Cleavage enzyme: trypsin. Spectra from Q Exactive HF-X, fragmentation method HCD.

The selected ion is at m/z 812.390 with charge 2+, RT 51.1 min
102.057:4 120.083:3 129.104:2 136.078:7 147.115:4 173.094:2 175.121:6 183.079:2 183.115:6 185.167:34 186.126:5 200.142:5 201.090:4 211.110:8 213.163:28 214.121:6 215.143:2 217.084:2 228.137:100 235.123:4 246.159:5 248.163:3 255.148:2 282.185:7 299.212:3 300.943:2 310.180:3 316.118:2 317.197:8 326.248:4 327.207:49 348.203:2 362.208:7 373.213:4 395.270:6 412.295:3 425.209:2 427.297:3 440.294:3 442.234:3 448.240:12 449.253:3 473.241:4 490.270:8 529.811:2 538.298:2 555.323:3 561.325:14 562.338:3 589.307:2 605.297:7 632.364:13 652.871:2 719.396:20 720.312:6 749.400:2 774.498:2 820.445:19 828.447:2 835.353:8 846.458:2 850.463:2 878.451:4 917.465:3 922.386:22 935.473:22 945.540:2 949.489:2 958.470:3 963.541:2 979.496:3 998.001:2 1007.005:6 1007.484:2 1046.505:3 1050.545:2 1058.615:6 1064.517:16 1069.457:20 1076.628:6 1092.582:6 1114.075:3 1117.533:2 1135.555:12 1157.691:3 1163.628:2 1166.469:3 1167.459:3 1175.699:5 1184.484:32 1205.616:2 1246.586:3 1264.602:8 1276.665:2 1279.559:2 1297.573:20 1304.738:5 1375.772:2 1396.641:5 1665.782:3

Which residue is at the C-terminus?
Lysine, symbol K.

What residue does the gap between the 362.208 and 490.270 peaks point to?
The residue mass of glutamine (Q) is 128.059, which matches the gap of 128.062.

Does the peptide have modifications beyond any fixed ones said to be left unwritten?
No, there is none to report.

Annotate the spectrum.
147.115 -> y1 +K, 248.163 -> y2 +T, 362.208 -> y3 +N, 490.270 -> y4 +Q, 605.297 -> y5 +D, 835.353 -> y7 +DD, 922.386 -> y8 +S, 1069.457 -> y9 +F, 1184.484 -> y10 +D, 1297.573 -> y11 +L, 1396.641 -> y12 +V, 228.137 -> b2 +LN, 327.207 -> b3 +V, 440.294 -> b4 +L, 555.323 -> b5 +D, 129.104 -> y1-18, 473.241 -> y4-17, 1166.469 -> y10-18, 1167.459 -> y10-17, 1279.559 -> y11-18, 211.110 -> b2-17, 310.180 -> b3-17, 538.298 -> b5-17, 200.142 -> a2, 299.212 -> a3, 412.295 -> a4, 185.167 -> int VL-28, 186.126 -> int NV-28, 213.163 -> int VL, 214.121 -> int NV, 442.234 -> int NVLD, 120.083 -> imm. F

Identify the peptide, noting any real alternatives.
LNVLDFSDDDQNTK
Confidence in the match: 99%

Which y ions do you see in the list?
y1, y2, y3, y4, y5, y7, y8, y9, y10, y11 and y12.

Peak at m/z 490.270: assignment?
m/z 490.270, ion y4, the last 4 residues (QNTK), charge 1+.